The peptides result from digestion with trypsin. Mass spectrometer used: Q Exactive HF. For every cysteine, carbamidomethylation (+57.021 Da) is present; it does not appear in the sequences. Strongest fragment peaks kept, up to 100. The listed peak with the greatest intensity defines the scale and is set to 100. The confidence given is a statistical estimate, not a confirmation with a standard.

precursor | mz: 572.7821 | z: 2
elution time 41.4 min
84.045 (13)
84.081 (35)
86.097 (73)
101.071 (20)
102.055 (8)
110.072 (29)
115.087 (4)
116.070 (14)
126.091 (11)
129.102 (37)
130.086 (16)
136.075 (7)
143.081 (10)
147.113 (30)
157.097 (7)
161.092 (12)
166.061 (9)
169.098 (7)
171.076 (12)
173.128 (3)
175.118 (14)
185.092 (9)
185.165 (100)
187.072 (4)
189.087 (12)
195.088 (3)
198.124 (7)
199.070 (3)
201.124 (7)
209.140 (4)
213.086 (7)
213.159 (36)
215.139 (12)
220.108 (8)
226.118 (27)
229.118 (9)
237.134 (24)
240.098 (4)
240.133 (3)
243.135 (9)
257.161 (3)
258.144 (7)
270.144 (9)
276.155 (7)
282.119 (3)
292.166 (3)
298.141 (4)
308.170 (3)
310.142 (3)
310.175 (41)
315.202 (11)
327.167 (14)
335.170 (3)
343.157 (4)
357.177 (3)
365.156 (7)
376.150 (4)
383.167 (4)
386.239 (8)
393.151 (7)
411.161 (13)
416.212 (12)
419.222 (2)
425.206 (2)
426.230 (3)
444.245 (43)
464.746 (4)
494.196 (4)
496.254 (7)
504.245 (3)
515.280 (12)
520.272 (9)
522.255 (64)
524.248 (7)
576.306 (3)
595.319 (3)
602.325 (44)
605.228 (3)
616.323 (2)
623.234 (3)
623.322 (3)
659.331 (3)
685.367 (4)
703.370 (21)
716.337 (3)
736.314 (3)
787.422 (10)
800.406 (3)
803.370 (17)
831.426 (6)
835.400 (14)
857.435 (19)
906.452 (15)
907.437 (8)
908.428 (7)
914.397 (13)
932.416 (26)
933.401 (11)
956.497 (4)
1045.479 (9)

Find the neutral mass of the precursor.
With 1.00728 as the proton mass, (m/z − 1.00728) × 2 = 1143.550 Da.

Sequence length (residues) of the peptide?
Residue count: 10.

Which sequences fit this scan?
VLESGHPDYK
Estimated confidence: good, 90%

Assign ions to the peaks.
- E-H2O immonium, 84.045
- K-NH3 immonium, 84.081
- L/I immonium, 86.097
- E immonium, 102.055
- H immonium, 110.072
- y1-H2O, 129.102
- y1-NH3, 130.086
- Y immonium, 136.075
- y1, 147.113
- a2, 185.165
- b2, 213.159
- internal SGH, 282.119
- y2-H2O, 292.166
- y2, 310.175
- internal PDY, 376.150
- internal ESGH, 411.161
- y3, 425.206
- y4-H2O, 504.245
- y4, 522.255
- a6, 595.319
- b6, 623.322
- y6, 716.337
- y7, 803.370
- b8, 835.400
- y8-H2O, 914.397
- y8, 932.416
- y9, 1045.479